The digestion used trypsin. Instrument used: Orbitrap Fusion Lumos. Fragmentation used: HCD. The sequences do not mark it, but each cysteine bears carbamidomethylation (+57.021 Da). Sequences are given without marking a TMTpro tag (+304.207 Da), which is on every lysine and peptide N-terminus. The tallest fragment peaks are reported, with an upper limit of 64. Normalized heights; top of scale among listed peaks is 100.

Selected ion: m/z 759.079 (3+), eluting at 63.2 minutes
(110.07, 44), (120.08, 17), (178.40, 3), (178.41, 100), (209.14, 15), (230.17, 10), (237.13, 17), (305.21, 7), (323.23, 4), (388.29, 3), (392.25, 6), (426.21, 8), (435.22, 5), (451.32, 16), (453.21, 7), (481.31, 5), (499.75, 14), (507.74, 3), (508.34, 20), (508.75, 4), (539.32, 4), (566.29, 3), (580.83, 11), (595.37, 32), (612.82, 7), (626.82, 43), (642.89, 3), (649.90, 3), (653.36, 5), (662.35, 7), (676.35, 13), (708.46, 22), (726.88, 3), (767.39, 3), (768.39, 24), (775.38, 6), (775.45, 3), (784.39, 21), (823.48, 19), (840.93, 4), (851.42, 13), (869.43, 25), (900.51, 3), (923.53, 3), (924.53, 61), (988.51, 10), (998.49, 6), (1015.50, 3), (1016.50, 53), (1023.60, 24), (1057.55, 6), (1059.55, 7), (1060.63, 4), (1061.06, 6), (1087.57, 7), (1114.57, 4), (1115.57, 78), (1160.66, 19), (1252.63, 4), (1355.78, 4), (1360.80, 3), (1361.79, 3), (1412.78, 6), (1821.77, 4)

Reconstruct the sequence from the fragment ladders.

Neutral precursor mass: 2274.215 Da, from m/z 759.079 at charge 3+.

y-ion series, C-terminus onward, starting at 19.018 (water plus a proton):
y1 451.32: +432.30 = K(+304.21)
y2 508.34: +57.02 = G
y3 595.37: +87.03 = S
y4 708.46: +113.09 = L/I
y5 823.48: +115.02 = D
y6 924.53: +101.05 = T
y7 1023.60: +99.07 = V
y8 1160.66: +137.06 = H
Final y -> MH+: 1114.56 = a gap that this step does not resolve

b ions: N-terminus first, starting mass one proton (1.007):
b1 392.25: +391.24 = S with the terminal +304.21
b2 539.32: +147.07 = F
b3 653.36: +114.04 = N
b4 768.39: +115.03 = D
b5 869.43: +101.04 = T
b6 1016.50: +147.07 = F
b7 1115.57: +99.07 = V
b8 1252.63: +137.06 = H

The peptide SFNDTFVHVTDLSGK is the match, with a theoretical mass of 2274.214 Da. Telling L from I takes more than these masses.

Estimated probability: 0.99
Assigned peaks:
110.07	imm. H
120.08	imm. F
209.14	internal-VH-28
237.13	internal-VH
305.21	tag ion
392.25	b1
451.32	y1
453.21	internal-HVTD
508.34	y2
539.32	b2
580.83	y8^2+
595.37	y3
626.82	b8^2+
653.36	b3
676.35	b9^2+
708.46	y4
726.88	b10^2+
768.39	b4
775.38	b11-18^2+
784.39	b11^2+
823.48	y5
840.93	b12^2+
851.42	b5-18
869.43	b5
924.53	y6
988.51	a6
998.49	b6-18
1016.50	b6
1023.60	y7
1087.57	a7
1115.57	b7
1160.66	y8
1252.63	b8